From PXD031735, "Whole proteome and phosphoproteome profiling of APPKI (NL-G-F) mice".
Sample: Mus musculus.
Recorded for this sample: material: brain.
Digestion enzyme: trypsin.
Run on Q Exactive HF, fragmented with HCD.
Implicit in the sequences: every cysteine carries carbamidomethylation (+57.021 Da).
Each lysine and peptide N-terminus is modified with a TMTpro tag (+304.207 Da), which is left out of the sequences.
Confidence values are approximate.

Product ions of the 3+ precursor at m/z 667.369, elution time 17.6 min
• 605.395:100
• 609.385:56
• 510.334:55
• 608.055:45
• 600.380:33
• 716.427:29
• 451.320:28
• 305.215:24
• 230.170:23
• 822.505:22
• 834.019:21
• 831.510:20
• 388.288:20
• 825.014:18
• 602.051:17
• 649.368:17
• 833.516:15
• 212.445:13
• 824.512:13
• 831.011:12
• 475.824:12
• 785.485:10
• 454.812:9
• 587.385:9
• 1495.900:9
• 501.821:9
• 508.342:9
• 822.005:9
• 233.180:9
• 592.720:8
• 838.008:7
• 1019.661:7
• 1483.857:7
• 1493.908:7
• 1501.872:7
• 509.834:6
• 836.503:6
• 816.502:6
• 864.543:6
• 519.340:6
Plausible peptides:
* GKRS(ph)PT(ph)PGK - 0.99
Mods: phosphorylation on S4 and phosphorylation on T6 | Cleavages seen: 4 of 8 | Protein match: Microtubule-associated protein 1A (Map1a, Q9QYR6) | Position in protein: 2600-2608 | Species: Mus musculus | Precursor neutral mass: 1999.085 Da
Fragment ions: intact tag 305.215; y1 451.320; b3^2+ 475.824; y2 508.342; b4-H3PO4^2+ 510.334; y3-H2O 587.385; y3 605.395; b6-H3PO4^2+ 649.368; y5-H3PO4 785.485; b4-H3PO4 1019.661